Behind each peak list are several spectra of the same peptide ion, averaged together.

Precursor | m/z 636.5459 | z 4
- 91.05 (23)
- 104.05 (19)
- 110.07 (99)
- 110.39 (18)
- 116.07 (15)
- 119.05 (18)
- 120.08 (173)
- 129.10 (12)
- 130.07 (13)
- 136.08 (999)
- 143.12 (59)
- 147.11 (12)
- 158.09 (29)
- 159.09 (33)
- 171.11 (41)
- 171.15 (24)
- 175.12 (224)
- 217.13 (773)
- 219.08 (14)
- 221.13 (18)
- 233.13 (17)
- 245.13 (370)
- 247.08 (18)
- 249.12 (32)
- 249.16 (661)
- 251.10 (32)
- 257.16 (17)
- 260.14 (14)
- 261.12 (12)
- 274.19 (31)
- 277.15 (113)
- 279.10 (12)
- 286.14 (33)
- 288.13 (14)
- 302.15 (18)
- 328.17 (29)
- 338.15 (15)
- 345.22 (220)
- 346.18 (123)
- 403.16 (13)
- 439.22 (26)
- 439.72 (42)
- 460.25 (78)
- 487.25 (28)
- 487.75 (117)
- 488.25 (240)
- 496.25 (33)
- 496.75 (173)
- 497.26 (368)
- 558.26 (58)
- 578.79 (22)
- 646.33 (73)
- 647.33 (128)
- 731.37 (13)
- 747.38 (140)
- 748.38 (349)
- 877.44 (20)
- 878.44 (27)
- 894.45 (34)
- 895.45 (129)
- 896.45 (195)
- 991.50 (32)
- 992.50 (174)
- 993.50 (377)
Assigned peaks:
- 104.05: imm. M
- 110.07: imm. H
- 120.08: imm. F
- 136.08: imm. Y
- 143.12: a2
- 158.09: y1-NH3
- 171.11: b2
- 175.12: y1
- 286.14: b3
- 302.15: int MVA
- 338.15: int AHE
- 558.26: y5
Top hit: VADMVAN(+0.98)FAHEIDTYGHIPN(+0.98)GNR
How sure: probable, 85%
Elemental formula: C110H163N31O37S
Matched intensity: 24%
Bonds covered: 4 of 22

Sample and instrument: Organism: Escherichia coli. Precursors were fragmented using HCD.